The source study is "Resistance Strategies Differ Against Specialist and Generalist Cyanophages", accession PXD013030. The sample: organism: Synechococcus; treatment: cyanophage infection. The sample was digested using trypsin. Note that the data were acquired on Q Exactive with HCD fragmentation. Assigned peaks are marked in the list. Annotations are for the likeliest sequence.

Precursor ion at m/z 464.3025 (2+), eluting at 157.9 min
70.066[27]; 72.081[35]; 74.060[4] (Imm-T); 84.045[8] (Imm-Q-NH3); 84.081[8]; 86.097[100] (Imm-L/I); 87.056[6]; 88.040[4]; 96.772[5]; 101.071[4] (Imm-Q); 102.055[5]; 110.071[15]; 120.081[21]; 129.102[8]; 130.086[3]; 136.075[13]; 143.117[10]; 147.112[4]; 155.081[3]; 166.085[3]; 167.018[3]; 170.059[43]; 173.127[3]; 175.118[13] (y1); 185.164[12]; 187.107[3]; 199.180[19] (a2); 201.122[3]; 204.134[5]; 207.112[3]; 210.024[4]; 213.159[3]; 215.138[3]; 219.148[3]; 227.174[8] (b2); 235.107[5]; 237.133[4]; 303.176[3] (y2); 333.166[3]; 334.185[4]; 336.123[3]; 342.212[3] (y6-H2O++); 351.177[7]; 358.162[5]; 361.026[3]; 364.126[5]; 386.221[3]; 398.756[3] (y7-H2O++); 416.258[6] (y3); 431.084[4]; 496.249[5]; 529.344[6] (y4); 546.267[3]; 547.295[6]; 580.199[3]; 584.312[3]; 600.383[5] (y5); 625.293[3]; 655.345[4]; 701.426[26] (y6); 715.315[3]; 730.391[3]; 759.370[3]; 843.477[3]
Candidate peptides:
- LLTALLQR | 50%
- ILTALLQR | 50%
Mass alone cannot separate the I and L versions.